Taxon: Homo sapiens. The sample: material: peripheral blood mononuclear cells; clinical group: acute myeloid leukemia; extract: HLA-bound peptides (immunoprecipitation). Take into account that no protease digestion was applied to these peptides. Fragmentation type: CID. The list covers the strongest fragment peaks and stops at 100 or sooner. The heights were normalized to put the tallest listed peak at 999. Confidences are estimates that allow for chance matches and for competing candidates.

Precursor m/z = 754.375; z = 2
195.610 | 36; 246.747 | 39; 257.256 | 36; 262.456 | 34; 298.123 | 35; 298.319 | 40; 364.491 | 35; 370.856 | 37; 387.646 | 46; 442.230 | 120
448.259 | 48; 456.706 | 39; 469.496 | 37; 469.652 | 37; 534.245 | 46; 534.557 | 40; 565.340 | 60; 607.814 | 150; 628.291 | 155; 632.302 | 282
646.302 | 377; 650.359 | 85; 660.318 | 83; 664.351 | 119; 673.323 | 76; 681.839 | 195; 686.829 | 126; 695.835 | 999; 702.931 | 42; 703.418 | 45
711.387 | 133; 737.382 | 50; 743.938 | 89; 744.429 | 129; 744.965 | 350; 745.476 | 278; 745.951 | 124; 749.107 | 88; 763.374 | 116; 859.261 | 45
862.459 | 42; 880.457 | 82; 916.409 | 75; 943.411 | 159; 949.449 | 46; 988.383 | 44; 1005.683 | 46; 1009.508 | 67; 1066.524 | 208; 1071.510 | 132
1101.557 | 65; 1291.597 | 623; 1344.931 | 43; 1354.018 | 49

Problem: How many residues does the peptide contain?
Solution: It contains 14 residues.

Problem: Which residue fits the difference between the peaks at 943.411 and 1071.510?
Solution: The spacing comes out at 128.099. That corresponds to lysine (K), residue mass 128.095.

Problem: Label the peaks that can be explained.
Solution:
695.835: b13^2
1291.597: b12
646.302: b12^2
1066.524: y9
943.411: b9
628.291: b7
1071.510: b10
686.829: b13-H2O^2
442.230: b5
880.457: y7
1009.508: y8
565.340: y5
448.259: KGYV internal
862.459: y7-H2O

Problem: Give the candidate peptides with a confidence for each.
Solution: AADALGEEWKGYVV
Confidence: 99%

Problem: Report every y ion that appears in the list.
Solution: y5, y7, y8 and y9.

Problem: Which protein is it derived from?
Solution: Small ribosomal subunit protein eS6 (RPS6, P62753), residues 37 to 50.